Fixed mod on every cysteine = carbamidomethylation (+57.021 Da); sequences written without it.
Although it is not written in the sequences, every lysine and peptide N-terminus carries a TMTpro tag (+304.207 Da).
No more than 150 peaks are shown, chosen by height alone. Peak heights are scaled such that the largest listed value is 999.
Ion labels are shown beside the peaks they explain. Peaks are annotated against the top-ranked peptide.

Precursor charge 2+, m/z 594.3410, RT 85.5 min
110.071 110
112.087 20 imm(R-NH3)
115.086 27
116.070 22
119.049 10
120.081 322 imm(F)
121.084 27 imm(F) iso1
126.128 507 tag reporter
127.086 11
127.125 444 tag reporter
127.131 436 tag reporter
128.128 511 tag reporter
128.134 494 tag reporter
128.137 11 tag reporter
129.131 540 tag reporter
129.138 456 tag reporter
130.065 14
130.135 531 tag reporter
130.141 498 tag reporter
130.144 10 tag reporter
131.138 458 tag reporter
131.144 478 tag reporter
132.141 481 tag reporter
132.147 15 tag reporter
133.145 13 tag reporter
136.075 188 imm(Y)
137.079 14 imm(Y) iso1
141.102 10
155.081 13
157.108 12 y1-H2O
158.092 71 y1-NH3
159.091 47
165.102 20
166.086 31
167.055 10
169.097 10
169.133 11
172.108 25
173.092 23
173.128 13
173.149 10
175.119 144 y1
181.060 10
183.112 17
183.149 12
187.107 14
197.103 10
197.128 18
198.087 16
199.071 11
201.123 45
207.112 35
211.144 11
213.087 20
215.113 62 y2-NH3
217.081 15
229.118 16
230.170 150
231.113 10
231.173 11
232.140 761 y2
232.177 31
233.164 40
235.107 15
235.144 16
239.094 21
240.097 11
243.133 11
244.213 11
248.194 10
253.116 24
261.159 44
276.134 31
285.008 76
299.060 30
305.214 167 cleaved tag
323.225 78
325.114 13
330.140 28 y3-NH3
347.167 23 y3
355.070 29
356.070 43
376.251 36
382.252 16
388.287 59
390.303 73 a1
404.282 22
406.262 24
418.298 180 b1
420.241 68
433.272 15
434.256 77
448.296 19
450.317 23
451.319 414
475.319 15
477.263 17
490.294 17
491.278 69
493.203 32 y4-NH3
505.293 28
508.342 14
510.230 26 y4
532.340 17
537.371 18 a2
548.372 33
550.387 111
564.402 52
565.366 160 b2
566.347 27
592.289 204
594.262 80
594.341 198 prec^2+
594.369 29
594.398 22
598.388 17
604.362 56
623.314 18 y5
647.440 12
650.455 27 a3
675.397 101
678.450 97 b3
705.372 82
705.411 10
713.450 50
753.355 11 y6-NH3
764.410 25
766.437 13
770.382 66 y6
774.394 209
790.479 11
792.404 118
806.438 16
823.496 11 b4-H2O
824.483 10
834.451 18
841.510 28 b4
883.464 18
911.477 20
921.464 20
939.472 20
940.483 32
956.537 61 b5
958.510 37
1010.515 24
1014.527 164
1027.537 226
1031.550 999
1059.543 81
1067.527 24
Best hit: IFIYDGR (prob. 99%)
PTMs: only the fixed ones; Theoretical neutral mass: 1186.6671 Da; Mass error: +0.3 ppm; Backbone bonds with an ion: 6 of 6; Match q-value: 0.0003; Protein match: Peptidylprolyl isomerase domain and WD repeat-containing protein 1 (Ppwd1, Q8CEC6); Location: 203-209; Neutral mass: 1186.667 Da

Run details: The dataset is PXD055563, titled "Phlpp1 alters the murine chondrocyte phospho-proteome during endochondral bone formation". The origin of the sample is Mus musculus. Proteins were cut into peptides with trypsin. Measurements were performed with Orbitrap Fusion Lumos as the instrument.